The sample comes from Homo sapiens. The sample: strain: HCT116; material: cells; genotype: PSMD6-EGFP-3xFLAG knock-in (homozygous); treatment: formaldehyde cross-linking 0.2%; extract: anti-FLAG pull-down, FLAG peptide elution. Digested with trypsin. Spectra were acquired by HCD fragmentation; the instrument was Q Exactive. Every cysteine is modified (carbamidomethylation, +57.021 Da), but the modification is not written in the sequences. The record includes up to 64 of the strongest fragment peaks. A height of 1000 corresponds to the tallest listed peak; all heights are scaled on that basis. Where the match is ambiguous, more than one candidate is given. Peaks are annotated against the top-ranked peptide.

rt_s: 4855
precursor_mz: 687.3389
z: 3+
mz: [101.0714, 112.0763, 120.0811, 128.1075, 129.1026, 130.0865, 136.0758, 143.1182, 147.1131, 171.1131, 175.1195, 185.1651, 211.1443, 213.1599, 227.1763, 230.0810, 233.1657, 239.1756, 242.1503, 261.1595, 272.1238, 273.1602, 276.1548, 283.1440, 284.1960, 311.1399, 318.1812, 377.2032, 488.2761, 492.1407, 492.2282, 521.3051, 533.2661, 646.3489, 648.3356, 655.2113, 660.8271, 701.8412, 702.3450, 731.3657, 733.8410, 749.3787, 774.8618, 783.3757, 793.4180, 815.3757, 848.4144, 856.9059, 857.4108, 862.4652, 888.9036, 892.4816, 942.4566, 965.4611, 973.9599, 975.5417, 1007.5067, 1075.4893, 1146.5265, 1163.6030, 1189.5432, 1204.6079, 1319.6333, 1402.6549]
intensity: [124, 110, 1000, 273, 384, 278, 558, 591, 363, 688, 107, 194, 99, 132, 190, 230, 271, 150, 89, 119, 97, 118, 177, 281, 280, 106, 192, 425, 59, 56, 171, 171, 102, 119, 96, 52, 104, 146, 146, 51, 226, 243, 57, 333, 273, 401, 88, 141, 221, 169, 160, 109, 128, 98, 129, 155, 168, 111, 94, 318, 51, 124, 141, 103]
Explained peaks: 120.08 immonium F; 129.10 y1-18; 130.09 y1-17; 136.08 immonium Y; 143.12 a2; 147.11 y1; 171.11 b2; 227.18 int. LI; 233.17 int. LF-28; 261.16 int. LF; 276.15 y2; 283.14 int. FY-28; 284.20 b3; 311.14 int. FY; 318.18 int. GLF; 377.20 y3; 488.28 y8^2; 492.14 int. M(ox)DND; 492.23 y4; 648.34 y5; 701.84 y12-64^2; 702.35 y12-64^2 isotope; 731.37 y6-18; 733.84 y12^2; 749.38 y6; 783.38 y13-64^2; 815.38 y13^2; 856.91 y14-64^2; 857.41 y14-64^2 isotope; 862.47 y7; 888.90 y14^2; 965.46 y16-17^2; 973.96 y16^2; 975.54 y8; 1204.61 y10; 1319.63 y11
Likeliest peptide: IGLFYM(ox)DNDLITRN(deam)TEK (0.98)
Modified residues: oxidation on M6 and deamidation on N14
Monoisotopic mass: 2058.9932 Da
Intensity explained: 71%
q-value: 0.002
Protein: 26S proteasome non-ATPase regulatory subunit 6 (PSMD6, Q15008)
Protein positions: 147-163
Species: Homo sapiens
Order not shown by the fragments: N8-D9